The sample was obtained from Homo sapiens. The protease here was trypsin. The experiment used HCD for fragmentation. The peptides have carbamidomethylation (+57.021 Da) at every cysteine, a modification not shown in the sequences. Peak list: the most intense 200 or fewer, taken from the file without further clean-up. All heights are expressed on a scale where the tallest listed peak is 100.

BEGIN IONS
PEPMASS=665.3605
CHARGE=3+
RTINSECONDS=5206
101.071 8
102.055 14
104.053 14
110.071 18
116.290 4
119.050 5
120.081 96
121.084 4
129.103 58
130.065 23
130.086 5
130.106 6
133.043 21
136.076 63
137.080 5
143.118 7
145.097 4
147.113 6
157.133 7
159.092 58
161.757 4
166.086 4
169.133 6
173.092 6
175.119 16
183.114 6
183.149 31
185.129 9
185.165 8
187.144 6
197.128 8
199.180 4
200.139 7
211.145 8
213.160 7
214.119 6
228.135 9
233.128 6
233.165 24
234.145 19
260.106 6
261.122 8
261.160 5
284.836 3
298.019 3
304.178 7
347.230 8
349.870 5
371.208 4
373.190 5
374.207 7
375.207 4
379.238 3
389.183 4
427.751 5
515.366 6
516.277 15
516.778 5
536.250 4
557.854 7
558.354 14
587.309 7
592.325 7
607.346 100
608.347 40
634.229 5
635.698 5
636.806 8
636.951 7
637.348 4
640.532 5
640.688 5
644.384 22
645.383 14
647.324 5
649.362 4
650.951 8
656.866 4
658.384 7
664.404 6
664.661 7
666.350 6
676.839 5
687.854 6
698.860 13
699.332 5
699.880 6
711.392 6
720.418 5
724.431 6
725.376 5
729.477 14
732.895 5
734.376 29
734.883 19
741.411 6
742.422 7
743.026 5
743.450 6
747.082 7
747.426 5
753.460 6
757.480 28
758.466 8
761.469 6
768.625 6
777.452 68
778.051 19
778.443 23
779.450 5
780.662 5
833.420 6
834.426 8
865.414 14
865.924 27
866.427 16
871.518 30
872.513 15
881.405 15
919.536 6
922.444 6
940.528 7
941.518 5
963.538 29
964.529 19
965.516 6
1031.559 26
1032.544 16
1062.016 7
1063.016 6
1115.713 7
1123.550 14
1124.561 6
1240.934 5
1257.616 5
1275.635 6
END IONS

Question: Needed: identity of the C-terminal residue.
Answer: Residue: lysine (K).

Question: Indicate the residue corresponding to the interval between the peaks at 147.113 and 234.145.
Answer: Subtraction gives 87.032, which matches the residue mass of serine (S) (87.032).

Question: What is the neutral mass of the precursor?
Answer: By the relation M = (m/z − 1.00728) × 3, M is 1993.060 Da.

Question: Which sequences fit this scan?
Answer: {"LRIFNLNCWGIPYLSK": 0.99}

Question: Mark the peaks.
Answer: 607.35 y5, 120.08 imm(F), 777.45 y7, 136.08 imm(Y), 129.10 y1-18, 159.09 imm(W), 608.35 y5 13C, 183.15 int(IP-28), 871.52 b7, 963.54 y8, 734.38 b12-17^2, 757.48 b6, 1031.56 b8, 233.17 int(IF-28), 644.38 b5, 133.04 imm(C(cam)), 734.88 b12-17^2 13C, 234.15 y2, 516.28 b8^2, 729.48 a6, 645.38 b5 13C, 1123.55 y9, 228.14 int(NL), 211.15 int(IP), 261.12 int(PY), 347.23 y3, 200.14 int(NL-28), 374.21 int(IPY), 304.18 y5^2, 1124.56 y9 13C, 130.11 y1-18 13C, 233.13 int(PY-28), 147.11 y1, 1257.62 b10-17, 261.16 int(IF), 516.78 b8^2 13C, 137.08 imm(Y) 13C, 427.75 b7-17^2, 130.09 y1-17, 375.21 int(IPY) 13C, 121.08 imm(F) 13C, 379.24 b6^2

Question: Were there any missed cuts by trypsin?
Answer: Missed cleavage count: 1; located after R2.